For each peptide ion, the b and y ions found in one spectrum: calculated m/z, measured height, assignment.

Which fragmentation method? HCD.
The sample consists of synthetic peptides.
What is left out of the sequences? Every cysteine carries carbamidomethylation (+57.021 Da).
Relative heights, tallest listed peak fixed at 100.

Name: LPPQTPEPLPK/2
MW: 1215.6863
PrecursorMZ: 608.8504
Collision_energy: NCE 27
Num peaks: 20
147.113 1 y1
211.144 20 b2
244.166 10 y2
308.197 1 b3
340.703 1 y6^2
357.250 1 y3
436.255 2 b4
454.302 5 y4
503.782 21 y9^2
537.303 2 b5
552.308 100 y10^2
583.345 1 y5
680.398 7 y6
763.398 3 b7
781.445 5 y7
860.451 3 b8
909.504 2 y8
973.535 4 b9
1006.557 53 y9
1103.609 1 y10

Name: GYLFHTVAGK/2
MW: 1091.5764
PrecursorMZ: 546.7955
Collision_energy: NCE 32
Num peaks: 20
147.113 21 y1
204.134 41 y2
221.092 100 b2
275.171 40 y3
306.677 35 y6^2
334.176 55 b3
374.240 23 y4
380.211 41 y7^2
436.753 61 y8^2
475.287 53 y5
481.245 4 b4
518.285 14 y9^2
612.346 83 y6
618.303 9 b5
719.351 10 b6
759.415 83 y7
818.420 6 b7
872.499 36 y8
889.457 8 b8
946.478 5 b9

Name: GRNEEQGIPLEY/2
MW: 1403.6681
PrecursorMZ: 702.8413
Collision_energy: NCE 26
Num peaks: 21
182.081 4 y1
311.124 6 y2
328.173 1 b3
386.173 1 b7^2
424.208 1 y3
442.715 2 b8^2
457.215 1 b4
491.241 6 b9^2
521.261 57 y4
547.783 2 b10^2
586.258 2 b5
612.304 4 b11^2
634.345 1 y5
674.331 1 y11^2
714.317 3 b6
771.338 4 b7
819.425 1 y7
884.422 100 b8
981.475 1 b9
1094.559 11 b10
1223.601 4 b11

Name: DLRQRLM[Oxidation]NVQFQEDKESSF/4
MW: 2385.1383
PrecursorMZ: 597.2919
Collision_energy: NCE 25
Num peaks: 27
166.086 37 y1
229.118 10 b2
253.118 9 y2
340.150 2 y3
381.541 2 b9^3
421.182 1 y7^2
424.228 7 b10^3
473.250 3 b11^3
485.212 3 y8^2
515.937 2 b12^3
522.274 9 b8^2
558.746 5 y9^2
558.951 3 b13^3
571.809 28 b9^2
635.838 100 b10^2
683.006 6 b16^3
709.372 38 b11^2
712.016 12 b17^3
712.315 19 y6
720.016 2 y17^3
741.027 16 b18^3
773.401 15 b12^2
837.923 6 b13^2
841.357 28 y7
895.436 7 b14^2
969.416 4 y8
1116.484 3 y9

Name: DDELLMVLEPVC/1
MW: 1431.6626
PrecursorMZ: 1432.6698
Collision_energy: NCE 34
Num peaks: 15
179.048 39 y1
231.061 10 b2
278.117 23 y2
360.104 65 b3
375.170 91 y3
473.188 100 b4
504.212 8 y4
586.272 79 b5
617.296 1 y5
716.365 1 y6
717.312 48 b6
816.381 24 b7
847.405 1 y7
929.465 4 b8
1058.507 1 b9

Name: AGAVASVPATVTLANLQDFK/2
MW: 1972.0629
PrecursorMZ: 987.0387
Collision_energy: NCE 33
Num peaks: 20
129.066 3 b2
147.113 7 y1
200.103 31 b3
294.181 9 y2
299.171 44 b4
370.208 17 b5
409.208 7 y3
457.241 16 b6
537.267 8 y4
556.309 3 b7
650.351 9 y5
764.394 19 y6
835.431 24 y7
948.515 9 y8
1049.563 17 y9
1148.631 5 y10
1249.679 9 y11
1320.716 7 y12
1417.769 100 y13
1603.869 5 y15

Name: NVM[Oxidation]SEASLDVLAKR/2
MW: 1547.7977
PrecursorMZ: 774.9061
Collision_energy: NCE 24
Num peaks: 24
175.119 19 y1
214.119 16 b2
303.214 7 y2
361.154 37 b3
374.251 14 y3
448.186 6 b4
487.335 10 y4
577.229 11 b5
586.404 22 y5
594.833 2 y11^2
648.266 11 b6
668.350 100 y12^2
687.850 4 b13^2
701.430 17 y6
717.885 15 y13^2
814.515 14 y7
901.547 34 y8
963.409 9 b9
972.584 46 y9
1062.477 2 b10
1101.626 15 y10
1175.561 2 b11
1188.658 40 y11
1335.694 17 y12

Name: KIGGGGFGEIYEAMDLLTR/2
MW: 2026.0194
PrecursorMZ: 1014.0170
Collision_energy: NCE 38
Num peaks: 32
175.119 28 y1
242.186 7 b2
276.167 11 y2
299.208 5 b3
356.229 2 b4
389.251 11 y3
413.251 1 b5
470.272 4 b6
502.335 100 y4
604.801 1 b12^2
617.362 16 y5
674.362 2 b8
748.402 13 y6
803.405 10 b9
819.439 43 y7
916.489 6 b10
948.482 28 y8
1079.552 4 b11
1111.545 63 y9
1208.595 1 b12
1224.629 35 y10
1279.632 2 b13
1353.672 13 y11
1410.672 36 b14
1410.693 36 y12
1525.699 2 b15
1557.762 8 y13
1614.783 7 y14
1671.805 6 y15
1728.826 5 y16
1785.848 17 y17
1898.932 3 y18

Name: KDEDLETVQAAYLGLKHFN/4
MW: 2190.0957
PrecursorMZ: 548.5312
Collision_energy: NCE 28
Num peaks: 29
133.061 36 y1
280.129 12 y2
358.198 5 y6^2
365.666 5 b6^2
373.172 3 b3
414.740 8 y7^2
416.190 8 b7^2
417.188 13 y3
421.228 3 y11^3
454.251 4 y12^3
488.199 22 b4
496.272 12 y8^2
531.790 25 y9^2
545.283 7 y4
567.309 67 y10^2
568.642 5 y15^3
601.283 41 b5
631.338 100 y11^2
658.367 13 y5
680.872 25 y12^2
715.389 31 y6
730.325 32 b6
731.396 27 y13^2
828.473 14 y7
831.373 40 b7
930.441 13 b8
991.536 5 y8
1062.573 7 y9
1133.610 4 y10

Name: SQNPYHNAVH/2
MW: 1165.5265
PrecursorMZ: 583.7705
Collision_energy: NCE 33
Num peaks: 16
156.077 100 y1
216.098 86 b2
255.145 7 y2
289.146 5 y5^2
330.141 17 b3
419.204 24 y7^2
440.225 15 y4
476.225 14 y8^2
577.284 29 y5
727.316 6 b6
740.347 11 y6
837.400 55 y7
841.359 7 b7
912.396 15 b8
951.443 23 y8
1011.464 20 b9

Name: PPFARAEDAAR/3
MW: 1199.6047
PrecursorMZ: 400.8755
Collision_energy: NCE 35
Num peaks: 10
175.119 19 y1
195.113 1 b2
246.156 2 y2
317.193 21 y3
430.223 11 y8^2
432.220 4 y4
503.757 39 y9^2
552.283 100 y10^2
561.263 2 y5
632.300 5 y6

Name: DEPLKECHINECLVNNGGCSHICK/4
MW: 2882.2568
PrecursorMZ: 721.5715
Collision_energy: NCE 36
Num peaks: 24
147.113 100 y1
245.077 49 b2
279.147 12 y4^2
307.143 68 y2
342.130 24 b3
420.228 22 y3
431.189 7 y7^2
459.700 13 y8^2
505.224 18 b8^2
557.286 18 y4
561.766 15 b9^2
583.309 11 b5
618.788 16 b10^2
644.318 38 y5
683.309 41 b11^2
712.351 22 b6
763.324 57 b12^2
804.349 9 y6
819.866 16 b13^2
861.371 23 y7
918.392 39 y8
1009.441 10 b8
1032.435 16 y9
1146.478 23 y10

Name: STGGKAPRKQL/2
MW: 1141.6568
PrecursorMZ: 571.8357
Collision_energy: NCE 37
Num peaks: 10
189.087 27 b2
420.774 13 y7^2
431.225 9 b5
477.796 44 y9^2
502.262 17 b6
528.320 30 y10^2
641.409 100 y5
712.446 94 y6
840.541 12 y7
954.584 85 y9